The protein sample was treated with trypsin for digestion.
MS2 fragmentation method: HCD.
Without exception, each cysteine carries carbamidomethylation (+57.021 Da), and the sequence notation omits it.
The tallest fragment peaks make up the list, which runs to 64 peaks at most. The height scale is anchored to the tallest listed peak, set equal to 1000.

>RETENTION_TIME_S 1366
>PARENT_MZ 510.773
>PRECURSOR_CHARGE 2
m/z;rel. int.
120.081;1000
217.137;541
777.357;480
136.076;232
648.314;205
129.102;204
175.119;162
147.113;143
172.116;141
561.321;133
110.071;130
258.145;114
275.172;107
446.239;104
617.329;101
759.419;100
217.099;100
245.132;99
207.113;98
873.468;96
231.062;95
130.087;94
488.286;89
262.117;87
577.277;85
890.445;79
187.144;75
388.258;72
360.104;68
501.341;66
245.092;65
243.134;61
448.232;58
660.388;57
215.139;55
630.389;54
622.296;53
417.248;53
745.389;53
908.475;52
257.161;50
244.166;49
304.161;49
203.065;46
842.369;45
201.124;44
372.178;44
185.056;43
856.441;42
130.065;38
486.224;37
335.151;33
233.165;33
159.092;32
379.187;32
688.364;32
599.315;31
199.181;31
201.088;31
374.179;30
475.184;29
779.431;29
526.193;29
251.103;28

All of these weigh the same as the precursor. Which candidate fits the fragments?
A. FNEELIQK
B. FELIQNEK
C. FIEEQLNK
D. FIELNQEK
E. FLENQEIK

Answer: A, FNEELIQK. Counting the matched b and y ions gives 8 for A, 3 for B, 2 for C, 4 for D and 2 for E.

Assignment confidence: almost certain
Interpreted peaks: 120.081 (imm(F)) | 129.102 (y1-H2O) | 147.113 (y1) | 258.145 (y2-NH3) | 275.172 (y2) | 759.419 (y6) | 873.468 (y7) | 130.087 (y1-NH3) | 262.117 (b2) | 388.258 (y3) | 501.341 (y4) | 245.092 (b2-NH3) | 630.389 (y5) | 257.161 (y2-H2O) | 372.178 (int. EEL) | 856.441 (y7-NH3)
Probably mixed in: MIEAMGVDR, charge 2, m/z 511.24; its peaks: 175.119 (y1) | 245.132 (b2) | 446.239 (y4) | 577.277 (y5) | 648.314 (y6) | 777.357 (y7) | 890.445 (y8)